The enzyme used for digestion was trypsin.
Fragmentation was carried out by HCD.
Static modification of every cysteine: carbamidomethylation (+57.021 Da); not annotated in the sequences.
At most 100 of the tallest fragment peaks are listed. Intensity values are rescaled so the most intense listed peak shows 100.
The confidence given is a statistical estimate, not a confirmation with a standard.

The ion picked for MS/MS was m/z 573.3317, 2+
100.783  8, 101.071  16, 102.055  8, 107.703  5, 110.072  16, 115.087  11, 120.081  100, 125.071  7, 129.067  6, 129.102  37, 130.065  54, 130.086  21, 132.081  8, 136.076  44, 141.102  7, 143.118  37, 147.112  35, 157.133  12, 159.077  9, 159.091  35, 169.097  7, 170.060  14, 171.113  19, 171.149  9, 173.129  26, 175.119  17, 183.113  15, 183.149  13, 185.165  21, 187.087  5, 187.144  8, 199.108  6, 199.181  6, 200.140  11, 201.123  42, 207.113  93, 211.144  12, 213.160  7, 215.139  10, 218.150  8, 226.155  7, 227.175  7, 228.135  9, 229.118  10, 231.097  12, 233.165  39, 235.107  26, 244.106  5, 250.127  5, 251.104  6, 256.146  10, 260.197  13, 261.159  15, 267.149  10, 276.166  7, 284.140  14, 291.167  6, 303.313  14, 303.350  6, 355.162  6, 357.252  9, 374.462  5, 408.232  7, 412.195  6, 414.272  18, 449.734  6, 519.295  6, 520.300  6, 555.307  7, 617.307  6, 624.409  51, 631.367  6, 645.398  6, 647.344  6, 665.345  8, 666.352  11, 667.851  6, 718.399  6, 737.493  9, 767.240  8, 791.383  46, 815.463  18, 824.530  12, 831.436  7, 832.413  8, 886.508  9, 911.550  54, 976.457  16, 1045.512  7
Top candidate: SFSSLPLGPIK (99%)
Mods: none
Monoisotopic mass: 1144.6492 Da
Error: -0.3 ppm
Share of listed intensity explained: 34%
Backbone bonds with an ion: 8 of 10
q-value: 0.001
Measured neutral mass: 1144.649 Da
Order not shown by the fragments: S1-F2, P6-L7
Fragment annotation: 120.081 F immonium, 207.113 a2, 911.550 y9, 624.409 y6, 129.102 y1-18, 147.112 y1, 235.107 b2, 130.086 y1-17, 414.272 y4, 260.197 y2, 824.530 y8, 357.252 y3, 737.493 y7